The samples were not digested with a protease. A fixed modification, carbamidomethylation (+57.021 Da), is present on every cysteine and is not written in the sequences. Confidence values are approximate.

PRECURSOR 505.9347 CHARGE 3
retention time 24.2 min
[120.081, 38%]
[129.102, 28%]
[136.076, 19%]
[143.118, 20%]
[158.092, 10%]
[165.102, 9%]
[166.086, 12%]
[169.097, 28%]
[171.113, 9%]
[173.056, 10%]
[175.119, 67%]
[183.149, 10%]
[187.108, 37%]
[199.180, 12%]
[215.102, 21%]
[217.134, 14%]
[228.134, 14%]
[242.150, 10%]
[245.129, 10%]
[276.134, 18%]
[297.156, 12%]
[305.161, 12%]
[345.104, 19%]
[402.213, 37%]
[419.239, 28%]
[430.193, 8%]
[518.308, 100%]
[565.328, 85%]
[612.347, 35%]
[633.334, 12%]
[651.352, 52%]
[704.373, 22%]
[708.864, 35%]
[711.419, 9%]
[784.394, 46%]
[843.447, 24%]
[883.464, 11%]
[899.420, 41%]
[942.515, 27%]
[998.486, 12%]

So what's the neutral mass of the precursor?
The m/z less the proton mass (1.00728), all multiplied by 3, is 1514.782 Da.

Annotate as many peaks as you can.
ion	m/z
y1 +R	175.119
y3 +PF	419.239
y4 +V	518.308
y5 +D	633.334
y6 +A	704.373
y10++	565.328
y12++ +GD	651.352
y13++ +D	708.864
b2 +VD	215.102
b9	883.464
b10 +D	998.486
y1-NH3	158.092
y2-NH3	305.161
y3-NH3	402.213
y7-NH3	843.447
y8-NH3	942.515
a2	187.108
internal-GI-CO	143.118
internal-GI	171.113
internal-DG	173.056
internal-PF-CO	217.134
internal-PF	245.129
internal-DGDG	345.104
immonium F	120.081

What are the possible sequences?
VDGDGIVRADVPFR
Posterior probability: 0.99

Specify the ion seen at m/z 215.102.
Assignment for m/z 215.102: b2, i.e. the first 2 residues (VD), charge 1+.

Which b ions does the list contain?
b2, b9 and b10.

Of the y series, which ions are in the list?
y1, y3, y4, y5, y6, y10, y12 and y13.